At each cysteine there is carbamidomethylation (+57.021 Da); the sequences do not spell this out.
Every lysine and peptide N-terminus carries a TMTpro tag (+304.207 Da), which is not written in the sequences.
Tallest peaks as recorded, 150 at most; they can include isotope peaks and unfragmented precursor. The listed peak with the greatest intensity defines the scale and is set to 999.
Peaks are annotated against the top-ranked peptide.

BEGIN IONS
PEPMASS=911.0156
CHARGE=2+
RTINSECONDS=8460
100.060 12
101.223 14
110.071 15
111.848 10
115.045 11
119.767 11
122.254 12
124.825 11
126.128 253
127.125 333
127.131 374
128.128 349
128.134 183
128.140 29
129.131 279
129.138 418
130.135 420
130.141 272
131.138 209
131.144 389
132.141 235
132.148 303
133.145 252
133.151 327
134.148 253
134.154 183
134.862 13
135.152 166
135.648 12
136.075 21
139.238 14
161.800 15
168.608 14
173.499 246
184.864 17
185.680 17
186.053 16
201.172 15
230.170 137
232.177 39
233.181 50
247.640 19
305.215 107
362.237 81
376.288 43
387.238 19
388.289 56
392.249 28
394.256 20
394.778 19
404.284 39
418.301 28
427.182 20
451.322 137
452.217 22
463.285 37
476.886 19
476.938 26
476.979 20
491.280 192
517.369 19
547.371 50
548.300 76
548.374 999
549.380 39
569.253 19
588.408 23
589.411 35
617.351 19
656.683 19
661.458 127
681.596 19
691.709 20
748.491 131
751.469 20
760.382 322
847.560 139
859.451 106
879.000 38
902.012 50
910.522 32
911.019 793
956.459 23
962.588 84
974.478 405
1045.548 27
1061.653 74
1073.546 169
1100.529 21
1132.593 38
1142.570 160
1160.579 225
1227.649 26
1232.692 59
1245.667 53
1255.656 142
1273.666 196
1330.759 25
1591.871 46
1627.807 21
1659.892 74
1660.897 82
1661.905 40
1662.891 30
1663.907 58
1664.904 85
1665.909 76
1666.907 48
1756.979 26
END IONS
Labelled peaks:
| m/z | ion |
|---|---|
| 548.37 | y2 |
| 911.02 | precursor(2+) |
| 130.14 | reporter ion |
| 129.14 | reporter ion |
| 974.48 | b7 |
| 131.14 | reporter ion |
| 127.13 | reporter ion |
| 128.13 | reporter ion |
| 127.13 | reporter ion |
| 133.15 | reporter ion |
| 760.38 | b5 |
| 132.15 | reporter ion |
| 129.13 | reporter ion |
| 130.14 | reporter ion |
| 126.13 | reporter ion |
| 134.15 | reporter ion |
| 133.15 | reporter ion |
| 132.14 | reporter ion |
| 1160.58 | b9 |
| 131.14 | reporter ion |
| 1273.67 | b10 |
| 491.28 | b2 |
| 128.13 | reporter ion |
| 134.15 | reporter ion |
| 1073.55 | b8 |
| 135.15 | reporter ion |
| 1142.57 | b9-H2O |
| 1255.66 | b10-H2O |
| 847.56 | y5 |
| 451.32 | y1 |
| 748.49 | y4 |
| 661.46 | y3 |
| 305.22 | intact tag |
| 859.45 | b6 |
| 962.59 | y6 |
| 362.24 | b1 |
| 548.30 | b3 |
| 1061.65 | y7 |
| 1245.67 | a10 |
| 902.01 | precursor-H2O(2+) |
| 549.38 | y2+i |
| 463.29 | a2 |
| 128.14 | reporter ion |
| 1045.55 | a8 |
| 1330.76 | y10 |
| 956.46 | b7-H2O |
| 427.18 | PDVD internal |
Candidates, best first: {"GEGPDVDVSLPK": "99%"}
Mods: only the fixed ones
Chemical formula: C68[13C]14H135N15[15N]4O26
Calculated mass: 1820.0177 Da
Explained intensity: 83%
Backbone bonds with an ion: 10 of 11
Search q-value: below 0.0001
Taxon: Mus musculus
Observed mass: 1820.017 Da

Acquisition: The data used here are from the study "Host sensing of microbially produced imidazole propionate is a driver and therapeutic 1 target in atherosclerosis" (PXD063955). Derived from Mus musculus. The digestion used trypsin. The measurements used Orbitrap Fusion as the mass spectrometer and HCD for fragmentation.